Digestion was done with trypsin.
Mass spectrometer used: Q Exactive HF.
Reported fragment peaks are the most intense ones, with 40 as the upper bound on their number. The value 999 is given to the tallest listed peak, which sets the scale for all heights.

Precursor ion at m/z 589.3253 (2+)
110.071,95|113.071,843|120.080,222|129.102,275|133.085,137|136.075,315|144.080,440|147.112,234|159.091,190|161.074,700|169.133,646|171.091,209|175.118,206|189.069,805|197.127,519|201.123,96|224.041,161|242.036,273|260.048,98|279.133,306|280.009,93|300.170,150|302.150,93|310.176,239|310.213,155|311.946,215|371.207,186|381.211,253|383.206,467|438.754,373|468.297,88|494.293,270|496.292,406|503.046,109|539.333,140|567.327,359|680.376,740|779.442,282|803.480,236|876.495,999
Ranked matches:
#1 GMLPVWLAYK [0.99]
Molecular formula: C58H88N12O12S
Matched intensity: 69%
Bond coverage: 8 of 9
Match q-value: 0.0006
Residues whose order the peaks leave open: G1-M2
Fragment matches:
m/z 129.102: y1-H2O
m/z 136.075: immonium Y
m/z 147.112: y1
m/z 159.091: immonium W
m/z 161.074: a2
m/z 169.133: int(PV-CO)
m/z 189.069: b2
m/z 197.127: int(PV)
m/z 300.170: int(WL)
m/z 302.150: b3
m/z 310.176: y2
m/z 310.213: int(LPV)
m/z 371.207: int(WLA)
m/z 381.211: y3
m/z 383.206: int(PVW)
m/z 438.754: y7^2
m/z 494.293: y4
m/z 496.292: int(LPVW)
m/z 567.327: int(PVWLA)
m/z 680.376: y5
m/z 779.442: y6
m/z 876.495: y7